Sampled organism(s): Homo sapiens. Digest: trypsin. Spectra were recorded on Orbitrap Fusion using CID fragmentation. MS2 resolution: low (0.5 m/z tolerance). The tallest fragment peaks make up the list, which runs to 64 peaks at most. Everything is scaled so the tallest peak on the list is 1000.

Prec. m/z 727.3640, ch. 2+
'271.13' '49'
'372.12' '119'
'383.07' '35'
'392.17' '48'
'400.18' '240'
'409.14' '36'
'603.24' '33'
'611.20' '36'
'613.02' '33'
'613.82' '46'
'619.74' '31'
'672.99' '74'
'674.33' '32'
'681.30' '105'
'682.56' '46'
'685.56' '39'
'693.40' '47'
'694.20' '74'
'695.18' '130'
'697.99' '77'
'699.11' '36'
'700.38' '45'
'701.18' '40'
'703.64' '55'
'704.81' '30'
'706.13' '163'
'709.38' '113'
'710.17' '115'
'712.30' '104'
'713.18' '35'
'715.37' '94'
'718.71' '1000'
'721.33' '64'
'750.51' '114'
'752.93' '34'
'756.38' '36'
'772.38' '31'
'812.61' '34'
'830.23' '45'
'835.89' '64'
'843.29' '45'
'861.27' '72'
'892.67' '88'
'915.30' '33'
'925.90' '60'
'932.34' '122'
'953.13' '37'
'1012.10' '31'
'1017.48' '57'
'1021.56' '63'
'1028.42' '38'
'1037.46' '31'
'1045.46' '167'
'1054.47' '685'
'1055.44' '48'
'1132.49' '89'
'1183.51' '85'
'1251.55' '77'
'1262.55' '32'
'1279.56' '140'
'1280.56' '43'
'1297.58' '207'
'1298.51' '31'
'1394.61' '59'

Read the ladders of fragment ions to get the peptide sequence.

The precursor ion at m/z 727.3640 carries charge 2+, so its neutral mass is 1452.713 Da.

y ladder (C-terminus first), start = water + proton (19.018):
y(n) 409.14: +390.12 = a gap, left open
y(n) 756.38: +347.24 = a gap, left open
y(n) 1054.47: +298.09 = a gap, left open
y(n) 1183.51: +129.04 = E
y(n) 1297.58: +114.07 = N
MH+ minus the last y ion: 156.14 = R

Beginning at a proton (1.007), read the b ions from the N-terminus:
b2 271.13: +270.12 = a gap, perhaps N + R
b3 400.18: +129.05 = E
b5 611.20: +211.02 = a gap, perhaps N + P
b7 861.27: +250.07 = a gap, perhaps H + L/I, or S + Y
b8 932.34: +71.07 = A
b9 1045.46: +113.12 = L/I
b10 1132.49: +87.03 = S
b11 1279.56: +147.07 = F
From the end of the b ladder to the whole peptide (MH+, less water): 156.15 = R

From b 611.20, y 756.38 and the neutral mass: 87.15 = S
From b 861.27, y 756.38 and the neutral mass: 162.92 = Y

That gives RNE[211.02 Da]SYALSFR; these steps do not settle the rest. L is written for L/I.

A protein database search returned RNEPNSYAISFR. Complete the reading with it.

The gap of 211.02 is PN, calculated 211.096.
Total: 1452.711 Da calculated, 1452.713 Da from the precursor.

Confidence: very strong
Annotation:
m/z 718.71: parent-H2O++
m/z 1054.47: y9+
m/z 400.18: b3+
m/z 1297.58: y11+
m/z 1045.46: b9+
m/z 1279.56: b11+
m/z 932.34: b8+
m/z 372.12: a3+
m/z 681.30: b6-NH3+
m/z 1132.49: b10+
m/z 1183.51: y10+
m/z 1251.55: a11+
m/z 861.27: b7+
m/z 1017.48: a9+
m/z 271.13: b2+
m/z 392.17: y3-NH3+
m/z 1055.44: y9+ isotope
m/z 1028.42: b9-NH3+
m/z 611.20: b5+
m/z 756.38: y6+
m/z 409.14: y3+
m/z 383.07: b3-NH3+
m/z 915.30: b8-NH3+
m/z 1262.55: b11-NH3+
m/z 1037.46: y9-NH3+
m/z 1298.51: y11+ isotope